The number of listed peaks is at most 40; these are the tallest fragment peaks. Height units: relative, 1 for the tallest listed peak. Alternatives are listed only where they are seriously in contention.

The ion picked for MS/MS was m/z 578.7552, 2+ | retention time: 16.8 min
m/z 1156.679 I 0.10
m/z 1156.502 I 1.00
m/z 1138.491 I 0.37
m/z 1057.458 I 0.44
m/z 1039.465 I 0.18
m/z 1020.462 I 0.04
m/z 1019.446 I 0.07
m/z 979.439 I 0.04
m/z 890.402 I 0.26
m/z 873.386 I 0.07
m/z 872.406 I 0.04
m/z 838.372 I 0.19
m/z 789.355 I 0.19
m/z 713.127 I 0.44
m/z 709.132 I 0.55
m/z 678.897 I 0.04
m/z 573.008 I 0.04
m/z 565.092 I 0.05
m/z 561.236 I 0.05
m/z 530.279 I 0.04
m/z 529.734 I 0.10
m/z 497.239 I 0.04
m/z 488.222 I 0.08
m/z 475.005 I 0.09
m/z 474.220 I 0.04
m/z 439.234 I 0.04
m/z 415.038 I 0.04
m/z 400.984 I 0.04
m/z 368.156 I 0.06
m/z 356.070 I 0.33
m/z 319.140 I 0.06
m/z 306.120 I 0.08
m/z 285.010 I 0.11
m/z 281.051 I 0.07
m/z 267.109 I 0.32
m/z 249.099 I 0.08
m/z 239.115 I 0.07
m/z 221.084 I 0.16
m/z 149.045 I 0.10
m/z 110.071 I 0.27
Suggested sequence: HETPTTGNHY
Certainty: 99%
Calculated monoisotopic mass: 1155.4945 Da
Mass error: +1.2 ppm
Share of listed intensity explained: 42%
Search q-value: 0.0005
Protein's organism: Homo sapiens
Order not fixed by the main ion series: P4-N8
Interpreted peaks:
m/z 1156.679 I 0.10 [none]
m/z 1156.502 I 1.00 [precursor]
m/z 1138.491 I 0.37 [none]
m/z 1057.458 I 0.44 [none]
m/z 1039.465 I 0.18 [none]
m/z 1020.462 I 0.04 [none]
m/z 1019.446 I 0.07 [y9]
m/z 979.439 I 0.04 [none]
m/z 890.402 I 0.26 [y8]
m/z 873.386 I 0.07 [none]
m/z 872.406 I 0.04 [none]
m/z 838.372 I 0.19 [b8]
m/z 789.355 I 0.19 [y7]
m/z 713.127 I 0.44 [none]
m/z 709.132 I 0.55 [none]
m/z 678.897 I 0.04 [none]
m/z 573.008 I 0.04 [none]
m/z 565.092 I 0.05 [none]
m/z 561.236 I 0.05 [none]
m/z 530.279 I 0.04 [none]
m/z 529.734 I 0.10 [none]
m/z 497.239 I 0.04 [none]
m/z 488.222 I 0.08 [b9^2]
m/z 475.005 I 0.09 [none]
m/z 474.220 I 0.04 [none]
m/z 439.234 I 0.04 [none]
m/z 415.038 I 0.04 [none]
m/z 400.984 I 0.04 [none]
m/z 368.156 I 0.06 [b3]
m/z 356.070 I 0.33 [none]
m/z 319.140 I 0.06 [y2]
m/z 306.120 I 0.08 [none]
m/z 285.010 I 0.11 [none]
m/z 281.051 I 0.07 [none]
m/z 267.109 I 0.32 [b2]
m/z 249.099 I 0.08 [b2-18]
m/z 239.115 I 0.07 [a2]
m/z 221.084 I 0.16 [none]
m/z 149.045 I 0.10 [none]
m/z 110.071 I 0.27 [H immonium]

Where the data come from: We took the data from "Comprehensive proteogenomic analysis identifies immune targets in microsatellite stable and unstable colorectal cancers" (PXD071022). The sample comes from Homo sapiens. The sample: material: primary tumor tissue (sigmoid colon); clinical group: colon adenocarcinoma; extract: HLA class I peptides (W6/32 immunoprecipitation). Digestion protocol: none (no protease). Data were collected on Orbitrap Ascend.